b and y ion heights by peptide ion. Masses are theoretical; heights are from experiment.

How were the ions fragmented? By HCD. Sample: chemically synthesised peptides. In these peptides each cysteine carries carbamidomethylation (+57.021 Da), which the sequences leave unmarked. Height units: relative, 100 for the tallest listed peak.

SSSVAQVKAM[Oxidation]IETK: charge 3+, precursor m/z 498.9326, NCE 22
147.113:2 <y1>
175.071:17 <b2>
248.160:3 <y2>
262.103:1 <b3>
361.172:2 <b4>
418.731:1 <y7^2>
468.265:3 <y8^2>
532.294:7 <y9^2>
567.813:36 <y10^2>
617.347:21 <y11^2>
660.863:100 <y12^2>
704.379:13 <y13^2>
708.360:2 <y6>
836.455:2 <y7>

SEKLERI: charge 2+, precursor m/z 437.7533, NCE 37
132.102:6 <y1>
217.082:13 <b2>
288.203:18 <y2>
329.716:10 <y5^2>
417.246:83 <y3>
458.261:3 <b4>
530.330:100 <y4>
658.425:57 <y5>
787.467:5 <y6>

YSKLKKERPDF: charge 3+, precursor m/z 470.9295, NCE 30
166.086:8 <y1>
251.103:5 <b2>
374.739:3 <b6^2>
378.166:3 <y3>
379.198:1 <b3>
396.206:7 <y6^2>
460.253:6 <y7^2>
492.282:3 <b4>
516.795:11 <y8^2>
534.267:5 <y4>
580.843:29 <y9^2>
620.377:1 <b5>
623.351:5 <b10^2>
624.359:100 <y10^2>
663.310:15 <y5>
791.405:12 <y6>
919.500:6 <y7>
1032.584:4 <y8>

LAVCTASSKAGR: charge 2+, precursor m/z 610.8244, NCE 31
175.119:8 <y1>
185.128:62 <b2>
232.140:6 <y2>
284.197:18 <b3>
303.178:10 <y3>
338.690:1 <y7^2>
389.214:5 <y8^2>
431.272:6 <y4>
444.228:6 <b4>
469.230:70 <y9^2>
518.305:15 <y5>
518.764:100 <y10^2>
545.275:5 <b5>
554.282:42 <y11^2>
605.337:38 <y6>
676.374:51 <y7>
777.421:81 <y8>
918.471:1 <b9>
937.452:89 <y9>
1036.520:29 <y10>
1046.530:2 <b11>
1107.557:4 <y11>